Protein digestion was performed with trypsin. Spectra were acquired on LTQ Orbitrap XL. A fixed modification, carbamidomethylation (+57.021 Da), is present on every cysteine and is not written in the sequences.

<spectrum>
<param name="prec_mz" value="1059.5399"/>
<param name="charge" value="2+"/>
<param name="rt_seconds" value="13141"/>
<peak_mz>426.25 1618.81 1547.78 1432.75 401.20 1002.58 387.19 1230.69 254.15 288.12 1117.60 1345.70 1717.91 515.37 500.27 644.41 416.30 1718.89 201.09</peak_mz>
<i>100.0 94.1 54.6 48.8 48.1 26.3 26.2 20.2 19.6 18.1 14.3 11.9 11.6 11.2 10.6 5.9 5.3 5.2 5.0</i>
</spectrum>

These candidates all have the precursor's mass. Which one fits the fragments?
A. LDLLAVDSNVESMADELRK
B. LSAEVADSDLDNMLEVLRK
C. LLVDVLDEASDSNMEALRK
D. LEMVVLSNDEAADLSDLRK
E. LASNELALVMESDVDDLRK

The peptide is LSAEVADSDLDNMLEVLRK (B). Totals of matched b and y ions: 1 for A, 13 for B, 1 for C, 2 for D and 1 for E.

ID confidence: 0.99
Matched peaks: internal AE (201.09), b(3)-H2O (254.15), internal SAE (288.12), internal SAEV (387.19), b(4) (401.20), y(3) (416.30), b(5) (500.27), y(4) (515.37), y(5) (644.41), y(8) (1002.58), y(9) (1117.60), y(10) (1230.69), y(11) (1345.70), y(12) (1432.75), y(13) (1547.78), y(14) (1618.81), y(15) (1717.91)